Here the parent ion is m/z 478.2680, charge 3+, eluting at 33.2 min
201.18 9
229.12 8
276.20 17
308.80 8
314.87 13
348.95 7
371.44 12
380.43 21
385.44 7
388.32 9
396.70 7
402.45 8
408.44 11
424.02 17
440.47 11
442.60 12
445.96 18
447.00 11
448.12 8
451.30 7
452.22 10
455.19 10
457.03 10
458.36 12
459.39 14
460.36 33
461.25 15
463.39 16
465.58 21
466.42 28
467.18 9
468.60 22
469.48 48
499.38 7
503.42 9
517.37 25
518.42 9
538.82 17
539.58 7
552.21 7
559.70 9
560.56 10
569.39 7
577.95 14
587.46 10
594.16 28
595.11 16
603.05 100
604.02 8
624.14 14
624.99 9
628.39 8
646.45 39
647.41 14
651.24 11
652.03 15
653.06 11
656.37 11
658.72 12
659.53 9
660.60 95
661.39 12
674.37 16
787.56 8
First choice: LDKTESLEELKK (0.99)
Modified residues: none
Elemental formula: C62H109N15O23
Explained intensity: 42%
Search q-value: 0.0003
Order not fixed by the main ion series: L10-K12
What each peak is: a2 at 201.18 | b2 at 229.12 | y6 2+ at 380.43 | b7-H2O 2+ at 385.44 | y3 at 388.32 | y7 2+ at 424.02 | b4 at 458.36 | y4-H2O at 499.38 | y4 at 517.37 | y4 13C at 518.42 | y9 2+ at 538.82 | b5-H2O at 569.39 | b5 at 587.46 | y10 2+ at 603.05 | y5-H2O at 628.39 | y5 at 646.45 | y5 13C at 647.41 | y11 2+ at 660.60 | b6 at 674.37 | b7 at 787.56

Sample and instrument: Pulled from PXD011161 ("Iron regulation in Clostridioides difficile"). Sample species: Clostridioides difficile 050-P50-2011. Conditions of this sample: material: cells (cytoplasmic proteome); genotype: wild type; treatment: low iron; dose: 0.2 µM iron; time: exponential growth phase; medium: Clostridium difficile minimal medium (CDMM). Proteins were subjected to digestion with trypsin. Data were collected with CID fragmentation on LTQ Orbitrap Elite. MS2 resolution: low (0.5 m/z tolerance).